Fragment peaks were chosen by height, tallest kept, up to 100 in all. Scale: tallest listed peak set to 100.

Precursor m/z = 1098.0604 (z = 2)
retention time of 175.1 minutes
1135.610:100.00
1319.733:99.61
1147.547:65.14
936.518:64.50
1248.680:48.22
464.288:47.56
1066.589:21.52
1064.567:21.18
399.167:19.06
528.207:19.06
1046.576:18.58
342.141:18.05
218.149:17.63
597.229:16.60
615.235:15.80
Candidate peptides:
* SGGSAANSMIALAQSGGTGIFVAK - probable
Mods: none | Matched intensity: 79% | Bond coverage: 7 of 23 | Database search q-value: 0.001 | Precursor neutral mass: 2194.106 Da | Order not fixed by the main ion series: S1-I10, S15-I20, F21-V22, A23-K24
Ions assigned:
218.149 y2
342.141 b5-H2O
464.288 y4
528.207 b7-NH3
615.235 b8-NH3
936.518 y10
1046.576 y11-H2O
1064.567 y11
1135.610 y12
1248.680 y13
1319.733 y14

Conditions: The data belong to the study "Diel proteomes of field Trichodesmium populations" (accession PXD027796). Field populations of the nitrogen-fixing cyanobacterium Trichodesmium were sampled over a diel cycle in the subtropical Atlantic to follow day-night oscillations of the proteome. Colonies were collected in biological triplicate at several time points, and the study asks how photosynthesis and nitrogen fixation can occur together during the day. Protein digestion was performed with trypsin. MS used: Q Exactive HF.